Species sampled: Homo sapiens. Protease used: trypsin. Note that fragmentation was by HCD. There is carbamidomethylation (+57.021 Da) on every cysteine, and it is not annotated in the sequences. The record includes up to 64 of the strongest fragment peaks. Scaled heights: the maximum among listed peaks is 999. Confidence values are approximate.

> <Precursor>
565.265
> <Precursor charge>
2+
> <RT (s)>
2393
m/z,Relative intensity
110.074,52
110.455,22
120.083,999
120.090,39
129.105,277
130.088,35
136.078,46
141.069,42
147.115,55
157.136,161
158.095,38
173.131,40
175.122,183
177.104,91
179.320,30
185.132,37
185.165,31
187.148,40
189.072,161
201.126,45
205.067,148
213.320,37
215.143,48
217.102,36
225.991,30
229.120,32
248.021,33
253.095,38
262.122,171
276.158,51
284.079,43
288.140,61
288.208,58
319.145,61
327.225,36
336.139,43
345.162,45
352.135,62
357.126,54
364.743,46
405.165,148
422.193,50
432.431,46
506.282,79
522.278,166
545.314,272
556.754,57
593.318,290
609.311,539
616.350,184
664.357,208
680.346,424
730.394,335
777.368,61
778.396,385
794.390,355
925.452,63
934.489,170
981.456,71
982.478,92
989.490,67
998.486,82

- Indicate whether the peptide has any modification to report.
  Yes, the following: oxidation on M8.

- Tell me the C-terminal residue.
  It is arginine (R).

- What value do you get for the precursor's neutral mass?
  1128.515 Da, which is the difference m/z − 1.00728 multiplied by 2.

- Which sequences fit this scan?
  MGFNASSM[Oxidation]LR
ID confidence: 99%

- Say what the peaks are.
  m/z 175.12: y1
m/z 288.21: y2
m/z 522.28: y4
m/z 609.31: y5
m/z 680.35: y6
m/z 794.39: y7
m/z 998.49: y9
m/z 189.07: b2
m/z 336.14: b3
m/z 158.10: y1-NH3
m/z 545.31: y5-CH4SO
m/z 616.35: y6-CH4SO
m/z 730.39: y7-CH4SO
m/z 777.37: y7-NH3
m/z 934.49: y9-CH4SO
m/z 981.46: y9-NH3
m/z 556.75: precursor-NH3++
m/z 262.12: FN internal
m/z 319.15: GFN internal
m/z 120.08: immonium F